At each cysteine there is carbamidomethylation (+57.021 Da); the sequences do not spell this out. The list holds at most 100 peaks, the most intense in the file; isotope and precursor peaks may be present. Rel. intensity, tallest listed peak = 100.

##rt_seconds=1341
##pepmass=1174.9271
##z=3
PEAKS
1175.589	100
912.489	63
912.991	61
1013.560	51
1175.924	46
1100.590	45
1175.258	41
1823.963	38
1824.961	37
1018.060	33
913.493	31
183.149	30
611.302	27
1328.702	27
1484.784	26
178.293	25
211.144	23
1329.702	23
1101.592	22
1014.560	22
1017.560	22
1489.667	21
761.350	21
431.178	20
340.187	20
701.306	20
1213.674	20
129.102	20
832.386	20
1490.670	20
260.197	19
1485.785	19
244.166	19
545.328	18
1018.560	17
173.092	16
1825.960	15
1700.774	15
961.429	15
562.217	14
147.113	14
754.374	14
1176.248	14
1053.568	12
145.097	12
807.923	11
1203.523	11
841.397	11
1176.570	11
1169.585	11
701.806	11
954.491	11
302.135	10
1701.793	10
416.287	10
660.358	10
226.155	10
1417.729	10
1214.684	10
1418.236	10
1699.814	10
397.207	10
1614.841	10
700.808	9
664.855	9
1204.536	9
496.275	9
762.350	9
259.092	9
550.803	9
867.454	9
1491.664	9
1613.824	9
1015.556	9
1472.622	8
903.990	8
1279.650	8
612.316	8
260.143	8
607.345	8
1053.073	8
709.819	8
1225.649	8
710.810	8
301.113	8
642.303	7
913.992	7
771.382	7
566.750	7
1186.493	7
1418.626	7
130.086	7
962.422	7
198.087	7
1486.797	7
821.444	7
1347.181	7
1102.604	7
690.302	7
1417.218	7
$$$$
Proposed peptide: TAEEMKAAENGAQSAPLPLEGVDISPKQDEGVLK - very strong, 99%
PTMs: none; Elemental formula: C150H248N40O55S; Mass error: +1.0 ppm; Explained intensity: 76%; Backbone bonds with an ion: 24 of 33; Residues the ladder does not order: T1-A2, N10-G11, Q13-S14, P16-L17, P18-L19, G21-V22, P26-Q28, G31-V32
Matched peaks: y1-H2O (129.102), y1-NH3 (130.086), a2 (145.097), y1 (147.113), b2 (173.092), internal PL-CO (183.149), internal PL (211.144), internal PK (226.155), internal EE (259.092), internal MK (260.143), y2 (260.197), internal ENG (301.113), b3 (302.135), internal PLE (340.187), internal PLEG (397.207), y4 (416.287), b4 (431.178), internal PLEGV (496.275), y5 (545.328), y10^2 (550.803), b5 (562.217), b11^2 (566.750), y11^2 (607.345), internal PLEGVD (611.302), y6 (660.358), y12^2 (664.855), b6 (690.302), b14-H2O^2 (700.808), b14-NH3^2 (701.306), b14-NH3^2+i (701.806), b14^2 (709.819), b7 (761.350), b7+i (762.350), y7-NH3 (771.382), b8 (832.386), b17-H2O^2 (841.397), y17-NH3^2 (903.990), y17^2 (912.489), y17^2+i (912.991), y17^2+2i (913.493), y17^2+3i (913.992), b9 (961.429), y9 (1013.560), y9+i (1014.560), y9+2i (1015.556), y19^2 (1017.560), y19^2+i (1018.060), y19^2+2i (1018.560), y20^2 (1053.073), y20^2+i (1053.568), y10 (1100.590), y10+i (1101.592), y10+2i (1102.604), b12-NH3 (1186.493), b12 (1203.523), b12+i (1204.536), y11 (1213.674), y11+i (1214.684), y12 (1328.702), y12+i (1329.702), y28^2 (1417.218), y28^2+i (1417.729), y28^2+2i (1418.236), b14 (1418.626), b15-NH3 (1472.622), y14 (1484.784), y14+i (1485.785), y14+2i (1486.797), b15 (1489.667), b15+i (1490.670), b15+2i (1491.664), y15 (1613.824), b17 (1699.814), y17 (1823.963), y17+i (1824.961), y17+2i (1825.960)

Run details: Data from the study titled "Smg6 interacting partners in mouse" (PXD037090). Sampled organism(s): Mus musculus. The sample: material: chromatoid body from testis; genotype: control (Smg6 floxed, Ngn3-Cre negative); extract: DDX4 immunoprecipitation (chromatoid body isolation). Enzymatic digestion was performed using trypsin. These are HCD spectra acquired on LTQ Orbitrap Elite.